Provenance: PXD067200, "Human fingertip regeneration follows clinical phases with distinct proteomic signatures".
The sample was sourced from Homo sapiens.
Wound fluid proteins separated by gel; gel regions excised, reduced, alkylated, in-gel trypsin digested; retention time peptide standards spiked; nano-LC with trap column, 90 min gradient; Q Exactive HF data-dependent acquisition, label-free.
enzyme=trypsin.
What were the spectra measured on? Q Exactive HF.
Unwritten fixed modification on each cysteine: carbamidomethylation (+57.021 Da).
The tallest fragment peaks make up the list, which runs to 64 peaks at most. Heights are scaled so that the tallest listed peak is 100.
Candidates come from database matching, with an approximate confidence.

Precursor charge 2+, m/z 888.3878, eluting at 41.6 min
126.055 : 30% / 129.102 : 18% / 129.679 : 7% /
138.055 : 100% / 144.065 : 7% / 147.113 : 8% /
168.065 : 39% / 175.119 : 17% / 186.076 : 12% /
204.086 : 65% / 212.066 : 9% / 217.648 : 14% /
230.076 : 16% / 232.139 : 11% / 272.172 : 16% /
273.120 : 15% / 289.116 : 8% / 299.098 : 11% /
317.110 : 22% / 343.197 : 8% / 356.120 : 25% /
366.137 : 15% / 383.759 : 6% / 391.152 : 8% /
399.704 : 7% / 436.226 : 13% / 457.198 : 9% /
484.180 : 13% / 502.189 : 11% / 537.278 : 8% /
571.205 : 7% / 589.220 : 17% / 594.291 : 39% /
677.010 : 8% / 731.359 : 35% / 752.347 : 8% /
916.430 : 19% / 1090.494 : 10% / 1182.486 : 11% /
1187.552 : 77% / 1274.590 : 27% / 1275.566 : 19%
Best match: [Formyl]-GSGSGQSPSSGQHGTGFGR (leaning) / GS[Formyl]GSGQSPSSGQHGTGFGR (doubtful)
Organism: Homo sapiens
Peak identities for the first candidate: y12 = 1187.552, y6 = 594.291, y7 = 731.359, y13 = 1274.590, b5-H2O = 356.120, b4 = 317.110, y9 = 916.430, y1 = 175.119, b7 = 589.220, b3 = 230.076, internal SGQ = 273.120, y4 = 436.226, b6-H2O = 484.180, b13 = 1182.486, y2 = 232.139, b6 = 502.189, b4-H2O = 299.098, y11 = 1090.494, b3-H2O = 212.066, y5 = 537.278, a4 = 289.116, b7-H2O = 571.205